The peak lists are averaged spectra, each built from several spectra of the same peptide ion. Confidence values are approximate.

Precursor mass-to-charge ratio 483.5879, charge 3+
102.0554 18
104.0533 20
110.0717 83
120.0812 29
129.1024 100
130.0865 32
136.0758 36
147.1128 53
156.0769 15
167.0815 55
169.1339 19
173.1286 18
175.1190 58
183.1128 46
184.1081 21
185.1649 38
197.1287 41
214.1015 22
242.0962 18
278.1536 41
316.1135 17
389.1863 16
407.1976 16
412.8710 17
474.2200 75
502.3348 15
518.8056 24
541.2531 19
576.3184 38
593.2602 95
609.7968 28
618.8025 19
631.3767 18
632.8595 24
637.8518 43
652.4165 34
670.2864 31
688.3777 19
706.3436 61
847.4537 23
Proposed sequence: VLHN(deam)HSEELTLR - 0.90
PTMs: deamidation on N4
Formula: C62H101N19O21
Intensity explained: 28%
Cleavages seen: 5 of 11
Protein: DNA polymerase I (polA, P00582)
Order not fixed by the main ion series: V1-L2, H3-H5, S6-E7, L9-L11
Ion assignments: 110.0717 [H immonium] | 474.2200 [b8++] | 175.1190 [y1] | 185.1649 [a2] | 609.7968 [y10-H2O++] | 847.4537 [y7] | 618.8025 [y10++] | 102.0554 [E immonium] | 631.3767 [y5] | 412.8710 [y10+++] | 502.3348 [y4]

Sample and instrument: The sample was prepared from Escherichia coli. Precursor fragmentation: HCD.